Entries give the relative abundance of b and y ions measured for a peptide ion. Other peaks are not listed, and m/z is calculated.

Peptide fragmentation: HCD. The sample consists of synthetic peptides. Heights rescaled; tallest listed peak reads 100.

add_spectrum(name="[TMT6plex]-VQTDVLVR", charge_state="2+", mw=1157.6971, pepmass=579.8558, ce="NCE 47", mz=[175.1190, 274.1874, 329.2386, 387.2714, 457.2972, 486.3398, 558.3448, 601.3668, 673.3718, 702.4145, 772.4402, 830.4730, 885.5243], height=[79.0, 11.0, 30.0, 8.0, 19.0, 45.0, 8.0, 8.0, 100.0, 4.0, 21.0, 5.0, 4.0], annotation=["y1", "y2", "b1", "y3", "b2", "y4", "b3", "y5", "b4", "y6", "b5", "y7", "b6"])

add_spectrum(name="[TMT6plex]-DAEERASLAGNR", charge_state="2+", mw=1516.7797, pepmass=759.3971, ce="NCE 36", mz=[175.1190, 345.1971, 346.1833, 416.2343, 417.2205, 422.7410, 487.2623, 530.3045, 545.2769, 551.7836, 587.3022, 617.3365, 672.3412, 674.3195, 688.3737, 830.4205, 844.4748, 973.5174, 1101.5737, 1102.5599, 1173.5970, 1229.6323, 1343.6753], height=[28.4, 14.9, 3.0, 4.5, 4.5, 7.5, 20.9, 1.5, 16.4, 3.0, 100.0, 6.0, 11.9, 11.9, 11.9, 3.0, 3.0, 4.5, 1.5, 1.5, 4.5, 1.5, 16.4], annotation=["y1", "b1", "y3", "b2", "y4", "y8++", "y9++", "y5", "b3", "y10++", "y11++", "y6", "b11++", "b4", "y7", "b5", "y8", "y9", "b8", "y10", "y11", "b10", "b11"])

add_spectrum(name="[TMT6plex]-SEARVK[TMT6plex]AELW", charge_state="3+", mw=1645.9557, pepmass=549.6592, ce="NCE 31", mz=[205.0972, 318.1812, 337.1952, 446.2448, 600.8769, 601.3664, 665.3982, 665.8876, 721.9402, 974.5872], height=[16.7, 8.3, 4.2, 45.8, 8.3, 100.0, 16.7, 12.5, 12.5, 4.2], annotation=["y1", "y2", "b4++", "b2", "b7++", "y8++", "b8++", "y9++", "b9++", "y6"])

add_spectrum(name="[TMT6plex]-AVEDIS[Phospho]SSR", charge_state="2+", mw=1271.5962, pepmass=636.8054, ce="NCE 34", mz=[175.1190, 262.1510, 301.2073, 349.1830, 400.2757, 529.3184, 644.3453, 757.4293], height=[25.0, 5.0, 21.0, 14.0, 12.0, 16.0, 100.0, 5.0], annotation=["y1", "y2", "b1", "y3", "b2", "b3", "b4", "b5"])

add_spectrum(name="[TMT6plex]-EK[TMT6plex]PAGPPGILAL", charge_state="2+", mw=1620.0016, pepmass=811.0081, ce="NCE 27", mz=[203.1390, 316.2231, 359.2128, 519.8210, 568.3474, 583.3813, 596.8582, 653.4002, 680.4341, 709.9422, 716.4707, 737.4556, 745.4608, 884.5605, 905.5455, 941.5820, 1305.7931], height=[2.0, 2.0, 3.0, 6.0, 1.0, 2.0, 12.0, 65.0, 8.0, 100.0, 6.0, 3.0, 95.0, 4.0, 3.0, 7.0, 2.0], annotation=["y2", "y3", "b1", "b6++", "b7++", "y6", "b8++", "b9++", "y7", "b10++", "b2", "y8", "b11++", "b4", "y10", "b5", "b9"])

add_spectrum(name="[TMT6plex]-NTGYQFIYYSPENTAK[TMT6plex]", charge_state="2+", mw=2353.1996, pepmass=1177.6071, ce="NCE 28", mz=[344.2131, 376.2757, 445.2608, 447.3128, 502.2823, 548.3605, 662.4034, 665.3456, 791.4460, 793.4042, 888.4988, 940.4726, 975.5308, 1053.5566, 1138.5941, 1216.6200, 1301.6575, 1379.6833, 1414.7416, 1466.7153, 1561.8099], height=[28.0, 50.0, 22.0, 25.0, 15.0, 17.0, 30.0, 36.0, 4.0, 53.0, 100.0, 58.0, 90.0, 98.0, 54.0, 44.0, 59.0, 28.0, 19.0, 25.0, 14.0], annotation=["b1", "y1", "b2", "y2", "b3", "y3", "y4", "b4", "y5", "b5", "y6", "b6", "y7", "b7", "y8", "b8", "y9", "b9", "y10", "b10", "y11"])

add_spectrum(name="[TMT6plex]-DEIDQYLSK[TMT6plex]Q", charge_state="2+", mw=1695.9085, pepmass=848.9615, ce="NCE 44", mz=[147.0764, 345.1971, 474.2397, 504.3343, 587.3238, 591.3663, 702.3508, 704.4504, 830.4093, 867.5137, 993.4727, 995.5723, 1106.5568, 1110.5992, 1193.5887], height=[2.0, 100.0, 96.0, 18.0, 20.0, 24.0, 92.0, 10.0, 37.0, 4.0, 15.0, 4.0, 4.0, 1.0, 1.0], annotation=["y1", "b1", "b2", "y2", "b3", "y3", "b4", "y4", "b5", "y5", "b6", "y6", "b7", "y7", "b8"])

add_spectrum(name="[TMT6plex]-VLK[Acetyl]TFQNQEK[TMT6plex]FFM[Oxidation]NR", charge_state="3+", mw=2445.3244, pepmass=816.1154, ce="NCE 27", mz=[175.1190, 289.1619, 329.2386, 357.2416, 436.1973, 442.3227, 544.2996, 583.2657, 608.8209, 612.4282, 672.8502, 713.4759, 729.8717, 793.9010, 859.0061, 860.5443, 867.4352, 917.9590, 932.5403, 988.6029, 1003.0118, 1006.0745, 1059.5538, 1079.5922, 1136.6136, 1230.7043, 1359.7469], height=[33.0, 12.0, 100.0, 8.0, 8.0, 46.0, 44.0, 7.0, 8.0, 31.0, 9.0, 25.0, 13.0, 9.0, 27.0, 16.0, 7.0, 16.0, 22.0, 8.0, 12.0, 16.0, 28.0, 7.0, 14.0, 5.0, 6.0], annotation=["y1", "y2", "b1", "b4++", "y3", "b2", "y6++", "y4", "y7++", "b3", "y8++", "b4", "y9++", "y10++", "b10++", "b5", "y11++", "y12++", "b11++", "b6", "y13++", "b12++", "y14++", "b13++", "b14++", "b8", "b9"])

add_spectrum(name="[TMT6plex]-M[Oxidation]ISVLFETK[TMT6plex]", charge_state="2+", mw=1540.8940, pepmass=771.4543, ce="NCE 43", mz=[376.2757, 377.2056, 477.3234, 490.2897, 577.3217, 606.3660, 676.3901, 753.4344, 789.4742, 866.5185, 936.5426, 965.5869, 1052.6189, 1165.7030], height=[100.0, 56.0, 97.0, 8.0, 15.0, 44.0, 9.0, 52.0, 3.0, 34.0, 2.0, 14.0, 18.0, 7.0], annotation=["y1", "b1", "y2", "b2", "b3", "y3", "b4", "y4", "b5", "y5", "b6", "y6", "y7", "y8"])

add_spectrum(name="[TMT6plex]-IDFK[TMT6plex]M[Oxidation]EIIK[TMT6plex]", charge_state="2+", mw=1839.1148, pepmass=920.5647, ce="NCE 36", mz=[343.2543, 376.2757, 458.2812, 481.8074, 489.3598, 602.4438, 605.3496, 618.3935, 619.8464, 676.3884, 691.9277, 731.4865, 732.9305, 749.4412, 878.5219, 962.6075, 1109.6429, 1235.7798, 1238.6855, 1351.7695, 1382.8481, 1464.8536, 1497.8751], height=[30.8, 100.0, 71.4, 2.2, 37.4, 24.2, 13.2, 2.2, 7.7, 7.7, 27.5, 20.9, 5.5, 6.6, 6.6, 30.8, 2.2, 2.2, 7.7, 6.6, 5.5, 8.8, 3.3], annotation=["b1", "y1", "b2", "b4++", "y2", "y3", "b3", "y6++", "b6++", "b7++", "y7++", "y4", "b8++", "y8++", "y5", "b4", "b5", "y6", "b6", "b7", "y7", "b8", "y8"])